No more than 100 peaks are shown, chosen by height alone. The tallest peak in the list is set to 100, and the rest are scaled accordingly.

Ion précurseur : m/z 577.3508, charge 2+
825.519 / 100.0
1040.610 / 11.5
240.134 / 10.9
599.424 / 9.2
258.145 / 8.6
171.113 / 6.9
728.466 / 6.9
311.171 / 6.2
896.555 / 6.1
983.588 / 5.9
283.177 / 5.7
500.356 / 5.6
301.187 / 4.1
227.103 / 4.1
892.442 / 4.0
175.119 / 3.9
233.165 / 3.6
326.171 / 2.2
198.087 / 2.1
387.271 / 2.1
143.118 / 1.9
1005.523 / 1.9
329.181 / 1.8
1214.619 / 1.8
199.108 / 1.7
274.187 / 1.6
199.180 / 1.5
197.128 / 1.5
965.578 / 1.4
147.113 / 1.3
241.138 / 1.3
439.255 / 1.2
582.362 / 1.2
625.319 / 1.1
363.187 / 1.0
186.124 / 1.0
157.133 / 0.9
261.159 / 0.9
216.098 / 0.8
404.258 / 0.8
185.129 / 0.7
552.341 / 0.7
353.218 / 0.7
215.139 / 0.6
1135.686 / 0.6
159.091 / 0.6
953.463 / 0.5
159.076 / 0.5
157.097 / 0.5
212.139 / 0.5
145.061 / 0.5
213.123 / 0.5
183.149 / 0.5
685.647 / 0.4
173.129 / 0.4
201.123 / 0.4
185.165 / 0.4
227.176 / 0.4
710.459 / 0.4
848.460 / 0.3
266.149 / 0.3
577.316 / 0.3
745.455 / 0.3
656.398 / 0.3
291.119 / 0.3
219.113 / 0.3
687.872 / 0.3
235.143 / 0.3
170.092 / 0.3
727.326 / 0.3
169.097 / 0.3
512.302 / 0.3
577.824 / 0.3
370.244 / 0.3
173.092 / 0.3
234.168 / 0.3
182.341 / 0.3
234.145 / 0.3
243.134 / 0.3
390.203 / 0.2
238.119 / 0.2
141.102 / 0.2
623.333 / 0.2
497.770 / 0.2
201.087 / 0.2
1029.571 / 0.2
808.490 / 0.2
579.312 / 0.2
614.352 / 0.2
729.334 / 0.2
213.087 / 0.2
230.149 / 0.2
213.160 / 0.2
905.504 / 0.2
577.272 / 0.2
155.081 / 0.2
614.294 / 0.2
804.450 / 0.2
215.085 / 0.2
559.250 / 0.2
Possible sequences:
* LGSAPEVLLVR (confident)
Elemental formula: C52H92N14O15 | Theoretical neutral mass: 1152.6867 Da | Precursor mass error: +0.3 ppm | Protein's organism: Mus musculus | Neutral mass: 1152.687 Da | Order taken from the database: none
Fragment annotation: 175.119 -> y1 | 274.187 -> y2 | 387.271 -> y3 | 500.356 -> y4 | 599.424 -> y5 | 728.466 -> y6 | 825.519 -> y7 | 896.555 -> y8 | 983.588 -> y9 | 1040.610 -> y10 | 171.113 -> b2 | 258.145 -> b3 | 329.181 -> b4 | 370.244 -> y3-17 | 710.459 -> y6-18 | 808.490 -> y7-17 | 404.258 -> y7-18^2 | 965.578 -> y9-18 | 240.134 -> b3-18 | 311.171 -> b4-18 | 143.118 -> a2 | 230.149 -> a3 | 301.187 -> a4 | 141.102 -> internal-AP-28 | 145.061 -> internal-GS | 159.076 -> internal-SA | 169.097 -> internal-AP | 185.165 -> internal-VL-28 | 198.087 -> internal-GSA-18 | 199.108 -> internal-PE-28 | 199.180 -> internal-LL-28 | 213.160 -> internal-VL | 216.098 -> internal-GSA | 227.103 -> internal-PE | 227.176 -> internal-LL | 326.171 -> internal-PEV | 439.255 -> internal-PEVL | 552.341 -> internal-PEVLL | 241.138 -> b3-18 13C

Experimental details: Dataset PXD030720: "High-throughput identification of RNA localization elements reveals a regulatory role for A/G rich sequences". Sample: Mus musculus. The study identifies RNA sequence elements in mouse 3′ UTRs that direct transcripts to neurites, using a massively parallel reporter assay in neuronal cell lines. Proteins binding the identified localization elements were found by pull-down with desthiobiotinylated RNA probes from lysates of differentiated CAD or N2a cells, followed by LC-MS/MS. Recorded for this sample: material: RNA pull-down eluate from differentiated neuronal cell lysate; extract: desthiobiotinylated RNA affinity purification. The proteins had been digested by trypsin. Instrument = Q Exactive HF. Peaks come from MaxQuant's processed lists, in which most multiply charged fragments are given as 1+.